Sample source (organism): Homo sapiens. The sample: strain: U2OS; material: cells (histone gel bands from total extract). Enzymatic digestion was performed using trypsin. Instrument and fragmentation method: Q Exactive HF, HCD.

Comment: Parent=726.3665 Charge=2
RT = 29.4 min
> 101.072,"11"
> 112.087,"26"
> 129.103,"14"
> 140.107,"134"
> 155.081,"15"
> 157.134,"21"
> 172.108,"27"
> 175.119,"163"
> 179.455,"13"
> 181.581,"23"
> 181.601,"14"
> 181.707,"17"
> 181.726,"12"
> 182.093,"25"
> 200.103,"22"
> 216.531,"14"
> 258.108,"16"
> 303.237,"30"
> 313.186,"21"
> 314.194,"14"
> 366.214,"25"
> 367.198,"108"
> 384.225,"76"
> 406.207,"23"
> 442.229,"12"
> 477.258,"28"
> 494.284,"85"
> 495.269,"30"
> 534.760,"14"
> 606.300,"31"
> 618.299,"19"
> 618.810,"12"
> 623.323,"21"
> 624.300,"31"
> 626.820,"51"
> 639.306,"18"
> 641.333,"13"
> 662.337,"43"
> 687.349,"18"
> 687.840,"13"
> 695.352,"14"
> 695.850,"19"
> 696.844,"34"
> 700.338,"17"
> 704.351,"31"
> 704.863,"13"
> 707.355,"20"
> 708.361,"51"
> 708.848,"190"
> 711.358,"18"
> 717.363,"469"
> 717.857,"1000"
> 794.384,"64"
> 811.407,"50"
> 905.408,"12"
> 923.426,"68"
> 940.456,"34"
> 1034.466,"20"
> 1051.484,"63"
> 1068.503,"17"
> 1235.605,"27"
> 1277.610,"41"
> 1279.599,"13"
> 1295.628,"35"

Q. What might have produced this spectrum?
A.
1. QAK(prop)QESTEYRR	highly likely

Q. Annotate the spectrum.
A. precursor-NH3 2+ = 717.857; precursor-H2O 2+ = 717.363; y1 = 175.119; b3-NH3 = 367.198; y3 = 494.284; b3 = 384.225; y7-NH3 = 923.426; y6-NH3 = 794.384; y8-NH3 = 1051.484; y9 2+ = 626.820; y6 = 811.407; y10 2+ = 662.337; b10 = 1277.610; y7 = 940.456; b5-NH3 = 624.300; y4-NH3 = 606.300; y3-NH3 = 477.258; y9-NH3 = 1235.605; a2 = 172.108; R-NH3 immonium = 112.087; b3-H2O = 366.214; b2-H2O = 182.093; y6 2+ = 406.207; b2 = 200.103; y4 = 623.323; int K(prop)Q = 313.186; y5-NH3 = 707.355; y9-NH3 2+ = 618.299; b10 2+ = 639.306; y8 = 1068.503; int QE = 258.108; y8 2+ = 534.760; y2-NH3 = 314.194; b5 = 641.333; int K(prop)QE = 442.229; a1 = 101.072

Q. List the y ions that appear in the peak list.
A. y1, y3, y4, y6, y7, y8, y9 and y10.

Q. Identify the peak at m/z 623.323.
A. The peak at m/z 623.323 is the ion y4, which here means the last 4 residues (EYRR), charge 1+.

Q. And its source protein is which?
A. Vimentin (VIM, P08670), residues 311 to 321.